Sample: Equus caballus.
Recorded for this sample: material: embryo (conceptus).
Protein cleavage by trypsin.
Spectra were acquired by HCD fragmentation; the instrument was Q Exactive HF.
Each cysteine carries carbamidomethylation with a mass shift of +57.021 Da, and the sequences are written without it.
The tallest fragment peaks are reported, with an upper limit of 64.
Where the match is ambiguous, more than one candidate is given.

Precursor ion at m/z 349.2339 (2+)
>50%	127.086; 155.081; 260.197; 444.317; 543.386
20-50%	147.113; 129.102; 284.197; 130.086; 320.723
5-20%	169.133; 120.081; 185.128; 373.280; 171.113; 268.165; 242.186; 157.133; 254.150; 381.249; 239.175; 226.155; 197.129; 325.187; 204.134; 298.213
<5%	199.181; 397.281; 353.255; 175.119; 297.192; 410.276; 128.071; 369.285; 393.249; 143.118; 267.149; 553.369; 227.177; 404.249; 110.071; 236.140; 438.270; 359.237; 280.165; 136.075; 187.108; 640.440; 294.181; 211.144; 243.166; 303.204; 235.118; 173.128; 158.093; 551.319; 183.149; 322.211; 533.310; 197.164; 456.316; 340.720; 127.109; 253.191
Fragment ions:
y_1 147.11
y_2 260.20
y_3 373.28
y_4 444.32
y_5 543.39
y_6 640.44
y_6^2 320.72
b_2 155.08
b_3 254.15
b_4 325.19
b_5 438.27
y_1-18 129.10
y_1-17 130.09
y_2-18 242.19
b_3-18 236.14
a_2 127.09
a_3 226.16
a_4 297.19
a_5 410.28
p-17^2 340.72
internal-VA-28 143.12
internal-AI-28 157.13
internal-PV-28 169.13
internal-VA 171.11
internal-AI 185.13
internal-PV 197.13
internal-IL-28 199.18
internal-IL 227.18
internal-PVA 268.17
internal-VAI 284.20
internal-AIL 298.21
internal-PVAI 381.25
internal-VAIL 397.28
Match: GPVAILK
Match confidence: 99%
Also possible: -
Precursor mass error: -0.2 ppm | Bond coverage: 6 of 6 | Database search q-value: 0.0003 | Protein: Beta-hexosaminidase (HEXB, F6VE62) | Residues: 136-142 | Organism: Equus caballus | Residues the ladder does not order: none